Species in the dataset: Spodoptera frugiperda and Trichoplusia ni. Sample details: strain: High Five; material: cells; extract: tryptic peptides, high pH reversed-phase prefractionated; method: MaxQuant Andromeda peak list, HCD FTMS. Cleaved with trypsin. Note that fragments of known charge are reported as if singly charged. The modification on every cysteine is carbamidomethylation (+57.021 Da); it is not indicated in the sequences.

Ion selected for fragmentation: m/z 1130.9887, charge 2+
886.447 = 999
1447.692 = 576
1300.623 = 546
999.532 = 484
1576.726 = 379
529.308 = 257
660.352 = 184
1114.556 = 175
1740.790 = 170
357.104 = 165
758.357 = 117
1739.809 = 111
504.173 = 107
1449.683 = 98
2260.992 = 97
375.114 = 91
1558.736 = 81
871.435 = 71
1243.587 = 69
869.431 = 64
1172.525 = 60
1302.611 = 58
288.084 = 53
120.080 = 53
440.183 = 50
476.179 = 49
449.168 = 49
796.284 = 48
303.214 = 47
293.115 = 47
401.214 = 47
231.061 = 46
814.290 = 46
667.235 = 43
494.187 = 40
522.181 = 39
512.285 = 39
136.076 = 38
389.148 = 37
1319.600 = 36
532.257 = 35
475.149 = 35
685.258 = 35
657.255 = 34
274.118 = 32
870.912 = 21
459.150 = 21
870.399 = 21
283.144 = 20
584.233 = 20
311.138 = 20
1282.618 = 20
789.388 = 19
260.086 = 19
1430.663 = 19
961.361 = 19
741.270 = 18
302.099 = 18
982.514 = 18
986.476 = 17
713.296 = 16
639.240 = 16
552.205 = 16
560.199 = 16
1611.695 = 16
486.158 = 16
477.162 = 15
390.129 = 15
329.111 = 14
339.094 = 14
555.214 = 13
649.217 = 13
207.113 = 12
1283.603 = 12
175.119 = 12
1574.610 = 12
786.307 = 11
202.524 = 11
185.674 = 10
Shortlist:
  DDGSFYEFGEDIPEMPERK [very strong]
PTMs: none; Calculated mass: 2259.9630 Da; Intensity explained: 80%; Protein: Asparagine--tRNA ligase, cytoplasmic (LOC113503013, A0A7E5WIQ6); Species: Trichoplusia ni; Residues whose order the peaks leave open: P16-E17, R18-K19
Annotated peaks: {"F immonium": 120.080, "Y immonium": 136.076, "b_2": 231.061, "a_3": 260.086, "internal FY-CO": 283.144, "b_3": 288.084, "internal YE": 293.115, "internal GED": 302.099, "y_2": 303.214, "internal FY": 311.138, "b_4-H2O": 357.104, "b_4": 375.114, "internal FYE": 440.183, "internal FGED": 449.168, "a_5": 494.187, "b_5-H2O": 504.173, "y_4-NH3": 512.285, "b_5": 522.181, "y_4": 529.308, "a_6": 657.255, "y_5": 660.352, "b_6-H2O": 667.235, "b_6": 685.258, "y_6": 789.388, "b_7-H2O": 796.284, "b_7": 814.290, "y_7-NH3": 869.431, "y_14++": 870.399, "y_7": 886.447, "b_8": 961.361, "y_8-NH3": 982.514, "y_8": 999.532, "y_9": 1114.556, "y_10": 1243.587, "y_11-H2O": 1282.618, "y_11-NH3": 1283.603, "y_11": 1300.623, "y_12-NH3": 1430.663, "y_12": 1447.692, "y_13-H2O": 1558.736, "y_13": 1576.726, "y_14": 1739.809}